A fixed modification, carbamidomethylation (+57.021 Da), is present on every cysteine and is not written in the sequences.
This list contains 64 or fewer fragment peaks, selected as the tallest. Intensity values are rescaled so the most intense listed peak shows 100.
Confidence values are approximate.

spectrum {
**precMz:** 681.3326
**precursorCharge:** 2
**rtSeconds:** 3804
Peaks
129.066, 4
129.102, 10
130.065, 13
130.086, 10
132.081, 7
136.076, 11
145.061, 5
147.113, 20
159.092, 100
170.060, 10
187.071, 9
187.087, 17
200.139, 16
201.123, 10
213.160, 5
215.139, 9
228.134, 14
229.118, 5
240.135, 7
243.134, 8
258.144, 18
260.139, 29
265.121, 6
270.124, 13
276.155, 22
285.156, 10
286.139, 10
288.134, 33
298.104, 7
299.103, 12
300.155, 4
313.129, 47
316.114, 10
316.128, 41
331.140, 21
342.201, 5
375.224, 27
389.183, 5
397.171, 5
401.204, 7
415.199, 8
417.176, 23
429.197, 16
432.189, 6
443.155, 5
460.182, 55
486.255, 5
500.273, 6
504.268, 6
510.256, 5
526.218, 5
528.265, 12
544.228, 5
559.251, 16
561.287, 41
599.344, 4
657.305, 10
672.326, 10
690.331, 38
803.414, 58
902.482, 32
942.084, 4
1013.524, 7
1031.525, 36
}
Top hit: (carb)-TWEVLEGEVEK, 99%
Modifications: carbamylation on the N-terminus
Elemental formula: C60H92N14O22
Calculated monoisotopic mass: 1360.6511 Da
Backbone bonds with an ion: 10 of 10
Source protein: Lupus La protein (SSB, P05455)
Residues: 302-312
Annotated peaks: y1-H2O+ = 129.102 | y1-NH3+ = 130.086 | b1+ = 145.061 | y1+ = 147.113 | immonium W = 159.092 | internal-EG = 187.071 | internal-EV-CO = 201.123 | internal-VL = 213.160 | internal-LE-CO = 215.139 | internal-EV = 229.118 | internal-LE = 243.134 | y2-H2O+ = 258.144 | y2+ = 276.155 | internal-GEV = 286.139 | internal-WE-CO = 288.134 | internal-EGE-H2O = 298.104 | internal-LEG = 300.155 | b2-H2O+ = 313.129 | internal-EGE = 316.114 | internal-WE = 316.128 | b2+ = 331.140 | internal-EVL = 342.201 | y3+ = 375.224 | internal-WEV = 415.199 | internal-LEGE = 429.197 | a3+ = 432.189 | b3+ = 460.182 | y4-H2O+ = 486.255 | y4+ = 504.268 | b4+ = 559.251 | y5+ = 561.287 | y6+ = 690.331 | y7+ = 803.414 | y8+ = 902.482 | y9-H2O+ = 1013.524 | y9+ = 1031.525

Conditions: Sample: Homo sapiens. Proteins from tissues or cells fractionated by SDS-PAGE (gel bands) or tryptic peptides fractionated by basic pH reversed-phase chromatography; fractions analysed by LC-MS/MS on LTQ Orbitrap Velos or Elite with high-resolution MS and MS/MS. The sample: clinical group: histologically normal; time: adult; material: monocytes; extract: basic reversed-phase peptide fractionation; method: basic reversed-phase fractionation, LTQ Orbitrap Elite; fraction: 24. Fragmentation type: HCD.